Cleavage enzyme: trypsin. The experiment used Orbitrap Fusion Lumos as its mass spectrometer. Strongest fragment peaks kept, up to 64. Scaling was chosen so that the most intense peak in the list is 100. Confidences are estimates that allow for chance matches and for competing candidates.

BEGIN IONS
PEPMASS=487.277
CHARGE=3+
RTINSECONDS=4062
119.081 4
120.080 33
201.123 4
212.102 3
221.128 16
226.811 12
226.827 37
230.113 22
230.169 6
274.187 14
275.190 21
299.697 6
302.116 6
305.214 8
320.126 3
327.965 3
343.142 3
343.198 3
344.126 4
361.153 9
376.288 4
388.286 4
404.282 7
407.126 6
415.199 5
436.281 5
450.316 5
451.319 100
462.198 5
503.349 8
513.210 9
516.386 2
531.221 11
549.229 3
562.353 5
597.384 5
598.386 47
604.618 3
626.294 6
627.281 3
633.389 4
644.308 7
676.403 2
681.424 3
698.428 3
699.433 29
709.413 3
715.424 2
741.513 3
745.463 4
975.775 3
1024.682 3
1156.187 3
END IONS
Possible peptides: {"TQMTSIVTFK(+304.21)": "confident, 99%"}
Modified residues: a TMTpro tag on K10
Molecular formula: C59[13C]7H111N13[15N]2O19S
Calculated mass: 1458.8077 Da
Matched intensity: 58%
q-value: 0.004
Protein: FecR protein domain-containing protein (Bd2642, Q6MJX4)
Order not shown by the fragments: T1-Q2, I6-V7
Peaks accounted for: Imm-F 120.080; SI internal 201.123; b2-H2O 212.102; b2 230.113; y2++ 299.697; MTS-H2O internal 302.116; whole tag 305.214; MTS internal 320.126; b3-H2O 343.142; b3-NH3 344.126; b3 361.153; y1 451.319; b4 462.198; b5-H2O 531.221; b5 549.229; y2 598.386; b6-H2O 644.308; y3-H2O 681.424; y3 699.433